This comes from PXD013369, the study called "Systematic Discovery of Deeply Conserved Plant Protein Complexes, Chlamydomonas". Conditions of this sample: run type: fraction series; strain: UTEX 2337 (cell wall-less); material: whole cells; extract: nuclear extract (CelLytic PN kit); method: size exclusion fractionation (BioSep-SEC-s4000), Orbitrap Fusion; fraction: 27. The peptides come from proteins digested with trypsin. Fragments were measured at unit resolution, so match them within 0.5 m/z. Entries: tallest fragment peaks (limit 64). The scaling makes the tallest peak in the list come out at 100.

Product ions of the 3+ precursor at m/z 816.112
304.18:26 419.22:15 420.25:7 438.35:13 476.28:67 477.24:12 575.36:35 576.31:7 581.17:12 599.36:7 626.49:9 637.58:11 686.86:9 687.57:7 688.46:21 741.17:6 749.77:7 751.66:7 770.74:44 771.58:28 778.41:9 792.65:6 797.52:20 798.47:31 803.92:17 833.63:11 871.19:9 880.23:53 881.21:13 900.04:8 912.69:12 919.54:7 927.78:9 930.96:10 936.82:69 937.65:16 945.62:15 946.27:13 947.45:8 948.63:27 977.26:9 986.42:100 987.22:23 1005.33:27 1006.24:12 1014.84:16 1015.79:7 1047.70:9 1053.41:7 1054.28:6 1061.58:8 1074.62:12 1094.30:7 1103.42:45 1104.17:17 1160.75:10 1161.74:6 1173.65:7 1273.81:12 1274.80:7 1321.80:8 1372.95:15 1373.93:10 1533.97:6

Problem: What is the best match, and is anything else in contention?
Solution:
1. QIPVPQGIDVLLVEQEIVGDER [near certain, 99%]

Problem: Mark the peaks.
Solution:
986.42,b18^2+
936.82,b17^2+
476.28,y4
880.23,b16^2+
1103.42,y20^2+
575.36,y5
798.47,y14-H2O^2+
948.63,b9
1005.33,y18^2+
304.18,y2
688.46,y6
1014.84,b19^2+
945.62,y8
419.22,y3
1372.95,b13
438.35,b4
477.24,y4 isotope
1074.62,y9
581.17,b11^2+
1273.81,b12
637.58,b12^2+
833.63,b8
1373.93,b13 isotope
1160.75,b11
977.26,b18-H2O^2+
686.86,b13^2+
1047.70,b10
927.78,b17-H2O^2+
871.19,b16-H2O^2+
1274.80,b12 isotope
576.31,y5 isotope
1094.30,y20-H2O^2+
1173.65,y10
751.66,b14^2+
1161.74,b11 isotope
741.17,y13-H2O^2+

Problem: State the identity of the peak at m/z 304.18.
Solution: m/z 304.18 is labelled y2, which refers to the last 2 residues (ER), charge 1+.

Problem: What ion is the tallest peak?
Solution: m/z 986.42 is due to b18^2+, that is, the first 18 residues (QIPVPQGIDVLLVEQEIV), charge 2+.

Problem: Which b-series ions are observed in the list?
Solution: b4, b8, b9, b10, b11, b12, b13, b14, b16, b17, b18 and b19.

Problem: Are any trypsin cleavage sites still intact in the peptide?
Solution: None present.